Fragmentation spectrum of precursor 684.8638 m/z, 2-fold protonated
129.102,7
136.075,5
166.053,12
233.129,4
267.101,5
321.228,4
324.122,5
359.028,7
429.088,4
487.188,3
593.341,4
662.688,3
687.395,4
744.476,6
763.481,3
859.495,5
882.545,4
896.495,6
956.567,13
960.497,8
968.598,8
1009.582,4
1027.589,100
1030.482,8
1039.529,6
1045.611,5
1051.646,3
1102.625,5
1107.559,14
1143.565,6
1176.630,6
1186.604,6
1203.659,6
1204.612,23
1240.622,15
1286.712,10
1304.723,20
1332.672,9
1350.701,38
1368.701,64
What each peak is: 166.053 y1 +M[Oxidation], 267.101 y2 +T, 324.122 y3 +G, 487.188 y4 +Y, 1030.482 y9, 1143.565 y10 +L, 1240.622 y11 +P, 882.545 b8, 1045.611 b9 +Y, 1102.625 b10 +G, 1203.659 b11 +T, 1176.630 y11-CH4SO, 321.228 b3-H2O, 763.481 b7-H2O, 1027.589 b9-H2O, 593.341 b11-H2O++, 136.075 Y immonium
Sequence: KPLSNKLTYGTM[Oxidation]
Confidence in the match: confident
PTMs: oxidation on M12 | Molecular formula: C60H101N15O19S | Monoisotopic mass: 1367.7119 Da | Mass error: +0.8 ppm | Intensity explained: 42% | Protein: Peroxisomal acyl-coenzyme A oxidase 1 (ACOX1, Q15067) | Location: 267-278 | Precursor neutral mass: 1367.713 Da | Order not fixed by the main ion series: S4-T8

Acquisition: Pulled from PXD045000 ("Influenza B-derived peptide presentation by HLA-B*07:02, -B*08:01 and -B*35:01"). The sample was sourced from Homo sapiens. Conditions of this sample: strain: C1R.B*07:02; material: B-lymphoblastoid cells; genotype: transfected with HLA-B*07:02; treatment: uninfected; extract: HLA class I peptides immunopurified with W6/32 antibody; fraction: pool 4. No protease was added before measurement. The mass spectrometer was Q Exactive.